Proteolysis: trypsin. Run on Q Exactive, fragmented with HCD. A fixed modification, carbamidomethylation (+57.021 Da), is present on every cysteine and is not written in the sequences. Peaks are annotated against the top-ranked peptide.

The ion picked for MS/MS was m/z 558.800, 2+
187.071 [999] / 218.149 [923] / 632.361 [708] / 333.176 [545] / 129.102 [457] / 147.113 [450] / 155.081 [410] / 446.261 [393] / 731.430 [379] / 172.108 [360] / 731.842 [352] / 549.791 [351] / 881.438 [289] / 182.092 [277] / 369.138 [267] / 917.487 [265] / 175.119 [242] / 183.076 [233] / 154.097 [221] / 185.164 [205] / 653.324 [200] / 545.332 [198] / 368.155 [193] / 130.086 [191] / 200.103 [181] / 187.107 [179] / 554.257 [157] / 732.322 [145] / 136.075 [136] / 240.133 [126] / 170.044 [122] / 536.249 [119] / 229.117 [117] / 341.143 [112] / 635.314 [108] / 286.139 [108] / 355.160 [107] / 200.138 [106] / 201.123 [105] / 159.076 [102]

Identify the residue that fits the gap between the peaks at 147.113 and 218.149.
Subtraction gives 71.036, which matches the residue mass of alanine (A) (71.037).

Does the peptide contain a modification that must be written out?
No, none.

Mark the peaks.
147.113 (y1 +K) | 218.149 (y2 +A) | 333.176 (y3 +D) | 446.261 (y4 +I) | 545.332 (y5 +V) | 632.361 (y6 +S) | 731.430 (y7 +V) | 917.487 (y9 +GE) | 200.103 (b2 +QA) | 129.102 (y1-18) | 130.086 (y1-17) | 200.138 (y2-18) | 201.123 (y2-17) | 182.092 (b2-18) | 183.076 (b2-17) | 368.155 (b4-18) | 369.138 (b4-17) | 554.257 (b6-18) | 653.324 (b7-18) | 881.438 (b9-18) | 172.108 (a2) | 549.791 (precursor-18^2) | 159.076 (int. GE-28) | 187.071 (int. GE) | 187.107 (int. VS) | 229.117 (int. EV) | 286.139 (int. GEV)

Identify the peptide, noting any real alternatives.
QAGEVSVIDAK - 99%

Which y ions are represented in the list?
y1, y2, y3, y4, y5, y6, y7 and y9.

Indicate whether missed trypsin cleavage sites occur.
None present.